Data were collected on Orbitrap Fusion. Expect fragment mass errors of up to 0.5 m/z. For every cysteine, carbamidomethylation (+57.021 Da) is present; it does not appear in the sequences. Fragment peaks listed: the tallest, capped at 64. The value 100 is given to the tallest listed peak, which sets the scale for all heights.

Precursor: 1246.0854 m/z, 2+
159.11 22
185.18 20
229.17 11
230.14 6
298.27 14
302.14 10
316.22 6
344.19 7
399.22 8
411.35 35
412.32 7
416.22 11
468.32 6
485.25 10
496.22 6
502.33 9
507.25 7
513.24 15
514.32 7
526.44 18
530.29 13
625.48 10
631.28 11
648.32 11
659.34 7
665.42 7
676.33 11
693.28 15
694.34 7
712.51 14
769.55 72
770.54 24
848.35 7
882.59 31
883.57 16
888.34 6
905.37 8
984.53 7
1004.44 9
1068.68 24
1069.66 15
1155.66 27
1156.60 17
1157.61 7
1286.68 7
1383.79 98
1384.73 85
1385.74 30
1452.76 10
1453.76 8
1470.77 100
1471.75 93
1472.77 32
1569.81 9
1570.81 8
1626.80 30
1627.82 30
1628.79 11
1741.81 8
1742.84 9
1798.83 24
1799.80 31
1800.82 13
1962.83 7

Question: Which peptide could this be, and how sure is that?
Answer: WDNNYGDGVSPMSWIGSVDILR[Label:13C(6)15N(4)]
Confidence: 99%
Alternative assignments: nothing close

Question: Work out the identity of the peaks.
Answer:
- 185.18: y1
- 298.27: y2
- 302.14: b2
- 399.22: b3-NH3
- 411.35: y3
- 412.32: y3 M+1
- 416.22: b3
- 502.33: a4
- 513.24: b4-NH3
- 514.32: b4-NH3 M+1
- 526.44: y4
- 530.29: b4
- 625.48: y5
- 665.42: a5
- 676.33: b5-NH3
- 693.28: b5
- 694.34: b5 M+1
- 712.51: y6
- 769.55: y7
- 770.54: y7 M+1
- 848.35: b7-NH3
- 882.59: y8
- 883.57: y8 M+1
- 905.37: b8-NH3
- 1004.44: b9-NH3
- 1068.68: y9
- 1069.66: y9 M+1
- 1155.66: y10
- 1156.60: y10 M+1
- 1286.68: y11
- 1383.79: y12
- 1384.73: y12 M+1
- 1452.76: y13-H2O
- 1470.77: y13
- 1471.75: y13 M+1
- 1569.81: y14
- 1570.81: y14 M+1
- 1626.80: y15
- 1627.82: y15 M+1
- 1741.81: y16
- 1742.84: y16 M+1
- 1798.83: y17
- 1799.80: y17 M+1